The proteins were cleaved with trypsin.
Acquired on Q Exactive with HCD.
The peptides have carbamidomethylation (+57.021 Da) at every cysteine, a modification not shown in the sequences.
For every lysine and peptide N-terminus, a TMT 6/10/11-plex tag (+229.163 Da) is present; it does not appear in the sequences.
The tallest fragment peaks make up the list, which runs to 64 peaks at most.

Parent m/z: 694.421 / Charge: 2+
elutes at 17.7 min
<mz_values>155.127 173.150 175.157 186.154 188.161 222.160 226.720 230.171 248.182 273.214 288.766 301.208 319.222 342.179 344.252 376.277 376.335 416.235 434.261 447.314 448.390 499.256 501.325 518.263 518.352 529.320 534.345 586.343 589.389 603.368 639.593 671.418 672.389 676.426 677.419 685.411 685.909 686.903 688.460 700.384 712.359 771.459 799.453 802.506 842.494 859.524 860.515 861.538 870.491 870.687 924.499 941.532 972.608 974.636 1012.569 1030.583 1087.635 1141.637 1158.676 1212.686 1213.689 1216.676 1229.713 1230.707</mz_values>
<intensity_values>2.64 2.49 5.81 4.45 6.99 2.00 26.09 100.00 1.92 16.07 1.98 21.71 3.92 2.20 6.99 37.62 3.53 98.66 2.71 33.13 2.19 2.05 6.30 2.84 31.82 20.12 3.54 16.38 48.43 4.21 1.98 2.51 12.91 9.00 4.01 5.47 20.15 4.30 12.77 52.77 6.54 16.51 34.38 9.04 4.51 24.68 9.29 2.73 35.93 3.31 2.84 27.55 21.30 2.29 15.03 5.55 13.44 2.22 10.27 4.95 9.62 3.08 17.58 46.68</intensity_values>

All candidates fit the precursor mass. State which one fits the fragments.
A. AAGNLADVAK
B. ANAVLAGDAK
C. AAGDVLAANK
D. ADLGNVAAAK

Choose D, ADLGNVAAAK. The number of matched b and y ions is 6 for A, 6 for B, 4 for C and 18 for D.

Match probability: 0.90
What each peak is: 376.277 is y1, 447.314 is y2, 518.352 is y3, 589.389 is y4, 688.460 is y5, 802.506 is y6, 859.524 is y7, 972.608 is y8, 1087.635 is y9, 301.208 is b1, 416.235 is b2, 529.320 is b3, 586.343 is b4, 700.384 is b5, 799.453 is b6, 870.491 is b7, 941.532 is b8, 1012.569 is b9, 842.494 is y7-NH3, 924.499 is b8-NH3, 273.214 is a1, 501.325 is a3, 672.389 is a5, 771.459 is a6, 685.411 is parent-H2O^2, 685.909 is parent-NH3^2, 342.179 is internal GNVA, 230.171 is whole tag, 860.515 is y7 M+1